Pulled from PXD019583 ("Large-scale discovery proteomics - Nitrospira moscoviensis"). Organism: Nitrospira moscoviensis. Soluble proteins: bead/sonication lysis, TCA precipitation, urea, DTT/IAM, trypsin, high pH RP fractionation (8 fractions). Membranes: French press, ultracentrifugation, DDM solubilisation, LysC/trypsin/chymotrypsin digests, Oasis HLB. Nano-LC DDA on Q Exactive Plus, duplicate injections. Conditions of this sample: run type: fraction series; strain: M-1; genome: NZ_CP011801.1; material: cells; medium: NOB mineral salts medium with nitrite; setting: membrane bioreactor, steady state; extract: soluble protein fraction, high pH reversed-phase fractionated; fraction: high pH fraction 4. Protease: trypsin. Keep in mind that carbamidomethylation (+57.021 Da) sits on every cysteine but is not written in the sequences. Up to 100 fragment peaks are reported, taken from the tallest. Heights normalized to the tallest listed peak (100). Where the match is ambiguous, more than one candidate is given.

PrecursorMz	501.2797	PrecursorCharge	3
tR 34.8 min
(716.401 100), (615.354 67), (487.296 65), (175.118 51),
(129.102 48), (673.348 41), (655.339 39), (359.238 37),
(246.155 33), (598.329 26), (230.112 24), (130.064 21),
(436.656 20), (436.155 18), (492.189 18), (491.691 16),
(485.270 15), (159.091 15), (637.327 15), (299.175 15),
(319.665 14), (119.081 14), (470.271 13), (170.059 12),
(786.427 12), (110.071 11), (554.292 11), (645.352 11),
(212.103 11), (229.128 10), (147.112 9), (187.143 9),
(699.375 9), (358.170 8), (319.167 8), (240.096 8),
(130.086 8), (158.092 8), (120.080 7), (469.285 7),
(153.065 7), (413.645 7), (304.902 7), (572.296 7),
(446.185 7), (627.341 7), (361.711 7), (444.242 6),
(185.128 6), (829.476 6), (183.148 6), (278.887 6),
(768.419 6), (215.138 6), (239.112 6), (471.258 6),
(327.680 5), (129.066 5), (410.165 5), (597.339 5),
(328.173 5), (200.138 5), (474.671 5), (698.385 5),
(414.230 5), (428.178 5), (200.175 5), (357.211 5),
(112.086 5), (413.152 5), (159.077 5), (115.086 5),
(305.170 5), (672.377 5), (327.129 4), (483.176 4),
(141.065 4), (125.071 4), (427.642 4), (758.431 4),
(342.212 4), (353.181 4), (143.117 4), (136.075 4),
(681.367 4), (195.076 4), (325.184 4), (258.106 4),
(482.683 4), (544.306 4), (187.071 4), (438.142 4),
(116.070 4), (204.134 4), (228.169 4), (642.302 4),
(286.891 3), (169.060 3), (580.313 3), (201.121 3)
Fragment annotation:
mz,ion
716.401,y6
615.354,y5
487.296,y4
175.118,y1
673.348,b7
655.339,b7-H2O
359.238,y3
246.155,y2
598.329,y5-NH3
230.112,int. TQ
485.270,b5
470.271,y4-NH3
786.427,b8
554.292,b6-H2O
645.352,a7
212.103,int. TQ-H2O
229.128,y2-NH3
187.143,int. TI-CO
699.375,y6-NH3
358.170,int. TQQ
240.096,int. EGA-H2O
158.092,y1-NH3
469.285,y4-H2O
572.296,b6
444.242,b9^2
185.128,int. LA
768.419,b8-H2O
215.138,int. TI
129.066,int. GA
328.173,b7-H2O^2
698.385,y6-H2O
414.230,b4
200.175,a2
357.211,b3
112.086,Imm-R-NH3
159.077,int. AS
141.065,int. AS-H2O
758.431,a8
342.212,y3-NH3
258.106,int. EGA
544.306,a6
187.071,int. EG
228.169,b2
169.060,int. EG-H2O
Proposed sequence: KVEGASTITQQLAR
Match confidence: 99%
Modifications: none; Chemical formula: C63H112N20O22; Calculated mass: 1500.8260 Da; Precursor error: -5.8 ppm; Bond coverage: 12 of 13; Protein match: Penicillin-binding protein 1A (mrcA, A0A0K2GID9); Precursor neutral mass: 1500.817 Da; Order taken from the database: K1-V2